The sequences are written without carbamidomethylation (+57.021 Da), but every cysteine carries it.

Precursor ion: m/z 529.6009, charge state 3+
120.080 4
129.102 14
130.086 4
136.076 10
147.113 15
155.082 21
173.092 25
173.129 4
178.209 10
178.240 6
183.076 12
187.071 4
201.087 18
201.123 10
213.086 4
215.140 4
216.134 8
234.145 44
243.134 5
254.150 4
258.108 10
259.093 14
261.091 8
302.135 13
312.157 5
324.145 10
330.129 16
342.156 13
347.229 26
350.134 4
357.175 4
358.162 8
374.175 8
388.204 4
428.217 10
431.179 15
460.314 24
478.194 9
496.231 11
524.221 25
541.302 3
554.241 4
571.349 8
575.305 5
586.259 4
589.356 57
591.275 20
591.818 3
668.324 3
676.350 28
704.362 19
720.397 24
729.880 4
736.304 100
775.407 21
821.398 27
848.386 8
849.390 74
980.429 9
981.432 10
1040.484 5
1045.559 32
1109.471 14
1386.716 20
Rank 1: EAGFHPDIMEIISK
Reliability: confident, 99%
Other possibilities: none
Modifications: none
Molecular formula: C71H111N17O22S
Calculated mass: 1585.7810 Da
Precursor mass error: -0.1 ppm
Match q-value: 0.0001
From protein: Probable ATP-dependent RNA helicase DDX23 (LOC113492947, A0A7E5VDZ7)
Organism: Trichoplusia ni
Peak assignments: 120.080 -> imm F; 129.102 -> y1-H2O; 130.086 -> y1-NH3; 147.113 -> y1; 173.092 -> a2; 173.129 -> internal IS-CO; 183.076 -> b2-H2O; 201.087 -> b2; 201.123 -> internal IS; 213.086 -> internal PD; 215.140 -> internal EI-CO; 216.134 -> y2-H2O; 234.145 -> y2; 243.134 -> internal EI; 258.108 -> b3; 261.091 -> internal ME; 342.156 -> internal GFH; 347.229 -> y3; 374.175 -> internal IME; 460.314 -> y4; 524.221 -> b5-H2O; 571.349 -> y5-H2O; 586.259 -> internal PDIME; 589.356 -> y5; 591.818 -> y10(2+); 668.324 -> b12-H2O(2+); 720.397 -> y6; 736.304 -> b7-H2O; 849.390 -> b8-H2O; 980.429 -> b9-H2O; 981.432 -> b9-H2O M+1; 1045.559 -> y9; 1109.471 -> b10-H2O; 1386.716 -> y12

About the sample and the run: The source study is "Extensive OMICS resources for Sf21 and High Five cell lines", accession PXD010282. The study's record names Spodoptera frugiperda and Trichoplusia ni. Sample conditions: strain: High Five; material: cells; extract: tryptic peptides, high pH reversed-phase prefractionated; method: MaxQuant Andromeda peak list, HCD FTMS. The digesting enzyme was trypsin. Fragments with a clear isotope pattern were recalculated as singly charged ions.